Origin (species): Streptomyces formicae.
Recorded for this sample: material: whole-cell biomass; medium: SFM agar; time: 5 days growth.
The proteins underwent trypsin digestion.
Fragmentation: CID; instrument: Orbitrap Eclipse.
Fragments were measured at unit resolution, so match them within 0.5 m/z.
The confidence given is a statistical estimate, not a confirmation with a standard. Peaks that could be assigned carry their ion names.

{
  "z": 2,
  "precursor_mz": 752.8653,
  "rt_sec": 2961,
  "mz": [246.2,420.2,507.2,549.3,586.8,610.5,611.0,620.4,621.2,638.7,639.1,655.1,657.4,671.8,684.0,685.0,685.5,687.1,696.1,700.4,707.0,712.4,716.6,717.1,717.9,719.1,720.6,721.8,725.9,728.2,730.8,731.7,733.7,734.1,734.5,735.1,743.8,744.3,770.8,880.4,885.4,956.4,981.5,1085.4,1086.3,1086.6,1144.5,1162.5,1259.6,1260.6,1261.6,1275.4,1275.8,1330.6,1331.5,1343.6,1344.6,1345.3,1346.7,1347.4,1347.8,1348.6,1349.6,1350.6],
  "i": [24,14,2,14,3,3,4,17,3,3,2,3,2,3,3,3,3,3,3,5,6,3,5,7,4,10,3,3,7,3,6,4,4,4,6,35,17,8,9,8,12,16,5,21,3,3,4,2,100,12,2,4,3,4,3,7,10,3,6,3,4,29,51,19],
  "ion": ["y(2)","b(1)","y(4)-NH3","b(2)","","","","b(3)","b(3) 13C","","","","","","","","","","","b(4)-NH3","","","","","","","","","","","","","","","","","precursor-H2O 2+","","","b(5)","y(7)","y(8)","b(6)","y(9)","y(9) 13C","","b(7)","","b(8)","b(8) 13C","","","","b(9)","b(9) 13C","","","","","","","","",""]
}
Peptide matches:
1) [TMTpro]-DEAPYTYDAR 99%
PTMs: a TMTpro tag on the N-terminus | Chemical formula: C60[13C]7H98N14[15N]2O23 | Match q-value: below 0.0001 | From protein: Phytase-like domain-containing protein (KY5_0552, A0A291Q1F8) | Residues: 166-175 | Protein's organism: Streptomyces formicae | Observed mass: 1503.716 Da